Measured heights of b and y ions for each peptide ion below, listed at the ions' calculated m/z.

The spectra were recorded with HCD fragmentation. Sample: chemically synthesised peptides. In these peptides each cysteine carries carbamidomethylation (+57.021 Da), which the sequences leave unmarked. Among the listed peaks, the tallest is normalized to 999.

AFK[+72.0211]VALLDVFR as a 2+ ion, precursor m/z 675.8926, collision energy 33
  mz:175.119 int:115 y1
  mz:219.113 int:82 b2
  mz:322.187 int:36 y2
  mz:419.229 int:591 b3
  mz:421.256 int:203 y3
  mz:518.297 int:43 b4
  mz:536.283 int:121 y4
  mz:566.840 int:5 y9^2
  mz:589.334 int:25 b5
  mz:649.367 int:188 y5
  mz:702.419 int:11 b6
  mz:762.451 int:267 y6
  mz:833.488 int:999 y7
  mz:932.556 int:845 y8
  mz:1132.672 int:243 y9

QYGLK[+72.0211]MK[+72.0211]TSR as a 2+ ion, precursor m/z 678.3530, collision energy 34
  mz:175.119 int:139 y1
  mz:262.151 int:106 y2
  mz:292.129 int:93 b2
  mz:349.151 int:71 b3
  mz:363.199 int:240 y3
  mz:447.739 int:100 y6^2
  mz:462.235 int:70 b4
  mz:504.281 int:33 y7^2
  mz:532.792 int:12 y8^2
  mz:563.315 int:417 y4
  mz:614.324 int:42 y9^2
  mz:694.355 int:924 y5
  mz:894.471 int:814 y6
  mz:1007.555 int:140 y7
  mz:1064.577 int:999 y8
  mz:1227.640 int:130 y9

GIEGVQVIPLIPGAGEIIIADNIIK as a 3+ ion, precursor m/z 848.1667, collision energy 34
  mz:147.113 int:659 y1
  mz:171.113 int:271 b2
  mz:187.144 int:125 y3^2
  mz:260.197 int:391 y2
  mz:300.155 int:189 b3
  mz:357.177 int:155 b4
  mz:456.245 int:364 b5
  mz:487.324 int:411 y4
  mz:602.351 int:266 y5
  mz:673.388 int:718 y6
  mz:683.372 int:673 b7
  mz:712.411 int:496 y14^2
  mz:786.472 int:809 y7
  mz:796.456 int:527 b8
  mz:899.556 int:859 y8
  mz:1006.593 int:592 b10
  mz:1012.640 int:526 y9
  mz:1119.677 int:406 b11
  mz:1198.704 int:403 y11
  mz:1326.763 int:409 y13
  mz:1423.816 int:999 y14

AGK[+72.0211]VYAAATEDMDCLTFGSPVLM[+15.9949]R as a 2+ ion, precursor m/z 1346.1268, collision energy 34
  mz:175.119 int:208 y1
  mz:329.182 int:999 b3
  mz:428.250 int:224 b4
  mz:662.351 int:106 b6
  mz:922.482 int:152 y8

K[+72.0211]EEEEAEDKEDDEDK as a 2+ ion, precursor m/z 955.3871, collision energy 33
  mz:147.113 int:329 y1
  mz:262.140 int:487 y2
  mz:330.166 int:999 b2
  mz:459.209 int:810 b3
  mz:588.251 int:442 b4
  mz:790.808 int:363 y13^2
  mz:878.374 int:431 y7
  mz:993.401 int:398 y8
  mz:1122.443 int:619 y9
  mz:1193.480 int:956 y10